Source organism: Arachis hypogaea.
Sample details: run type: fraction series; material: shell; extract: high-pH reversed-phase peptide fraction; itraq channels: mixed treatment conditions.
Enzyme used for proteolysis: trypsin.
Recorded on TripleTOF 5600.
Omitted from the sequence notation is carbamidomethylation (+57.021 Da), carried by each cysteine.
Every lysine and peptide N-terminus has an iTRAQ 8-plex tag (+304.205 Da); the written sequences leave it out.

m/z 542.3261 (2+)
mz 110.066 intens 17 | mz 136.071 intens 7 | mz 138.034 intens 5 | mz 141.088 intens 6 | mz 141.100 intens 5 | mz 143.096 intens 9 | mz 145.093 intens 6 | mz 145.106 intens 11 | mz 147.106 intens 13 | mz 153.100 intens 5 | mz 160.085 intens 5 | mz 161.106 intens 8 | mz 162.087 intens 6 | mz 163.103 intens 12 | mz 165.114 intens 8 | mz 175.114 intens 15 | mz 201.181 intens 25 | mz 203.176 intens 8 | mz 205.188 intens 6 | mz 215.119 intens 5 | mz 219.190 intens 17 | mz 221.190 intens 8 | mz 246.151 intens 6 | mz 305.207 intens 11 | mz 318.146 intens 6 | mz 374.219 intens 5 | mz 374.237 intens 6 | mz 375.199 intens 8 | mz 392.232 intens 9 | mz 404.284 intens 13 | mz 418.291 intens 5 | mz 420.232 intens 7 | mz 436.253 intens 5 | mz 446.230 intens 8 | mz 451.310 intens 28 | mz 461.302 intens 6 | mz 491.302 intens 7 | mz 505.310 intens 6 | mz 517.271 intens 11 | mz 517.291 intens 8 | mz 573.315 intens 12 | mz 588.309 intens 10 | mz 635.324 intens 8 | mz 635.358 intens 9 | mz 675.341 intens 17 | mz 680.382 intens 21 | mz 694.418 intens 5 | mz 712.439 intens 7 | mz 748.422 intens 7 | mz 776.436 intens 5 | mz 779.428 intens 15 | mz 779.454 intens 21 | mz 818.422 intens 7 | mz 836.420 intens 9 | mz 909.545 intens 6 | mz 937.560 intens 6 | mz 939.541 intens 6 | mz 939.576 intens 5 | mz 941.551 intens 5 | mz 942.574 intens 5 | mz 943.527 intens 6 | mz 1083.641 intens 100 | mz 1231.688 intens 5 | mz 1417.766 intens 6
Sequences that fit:
1. VSFTVAR - 0.85
2. another sequence or form - 0.15
Modifications: only the fixed ones
Molecular formula: C42[13C]7H82N13[15N]O13
Calculated monoisotopic mass: 1082.6391 Da
Error: -1.3 ppm
Explained intensity: 22%
Bond coverage: 3 of 6
Precursor neutral mass: 1082.638 Da
Order not fixed by the main ion series: S2-V5
Fragment ions:
246.151  y2
404.284  b1
680.382  y6
909.545  b6
1083.641  prec